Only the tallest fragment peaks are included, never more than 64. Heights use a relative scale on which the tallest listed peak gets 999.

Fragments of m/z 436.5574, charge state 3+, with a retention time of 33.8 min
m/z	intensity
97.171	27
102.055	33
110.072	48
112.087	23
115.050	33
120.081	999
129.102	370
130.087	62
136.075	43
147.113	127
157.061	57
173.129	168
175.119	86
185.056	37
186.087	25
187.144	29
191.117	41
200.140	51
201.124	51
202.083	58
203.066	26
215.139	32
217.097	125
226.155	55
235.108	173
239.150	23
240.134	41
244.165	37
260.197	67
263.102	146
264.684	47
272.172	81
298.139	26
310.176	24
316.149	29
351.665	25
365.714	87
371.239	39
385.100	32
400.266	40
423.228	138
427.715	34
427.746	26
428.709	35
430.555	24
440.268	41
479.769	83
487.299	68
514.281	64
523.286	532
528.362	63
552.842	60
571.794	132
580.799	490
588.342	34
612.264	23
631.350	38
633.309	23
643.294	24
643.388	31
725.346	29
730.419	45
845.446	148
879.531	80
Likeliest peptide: FDSIDSDKKPR (almost certain)
PTMs: none | Formula: C56H90N16O20 | Calculated mass: 1306.6517 Da | Intensity explained: 66% | Cleavages seen: 10 of 10 | Source protein: Calcium-transporting ATPase (PMCA, Q59DP9) | Precursor neutral mass: 1306.650 Da | Stretches of unproven order: none
Fragment matches:
immonium R-17: 112.087
immonium F: 120.081
int. SI-28: 173.129
y1: 175.119
int. DS-18: 185.056
int. SI: 201.124
int. DS: 203.066
int. KP: 226.155
a2: 235.108
b2: 263.102
y4(2+): 264.684
y2: 272.172
int. DSI-18: 298.139
int. DSI: 316.149
y6(2+): 365.714
y3: 400.266
y7(2+): 423.228
precursor-18(3+): 430.555
y8(2+): 479.769
y9-18(2+): 514.281
y9(2+): 523.286
y4: 528.362
y10-18(2+): 571.794
y10(2+): 580.799
y5: 643.388
y6: 730.419
y7: 845.446

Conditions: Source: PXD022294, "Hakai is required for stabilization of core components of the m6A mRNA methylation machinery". Sample species: Drosophila melanogaster. Conditions of this sample: strain: S2R+; material: cells; genotype: control knockdown (lacZ dsRNA). Digestion of the proteins employed trypsin. The mass spectrometer used was Q Exactive Plus, with HCD as the fragmentation method.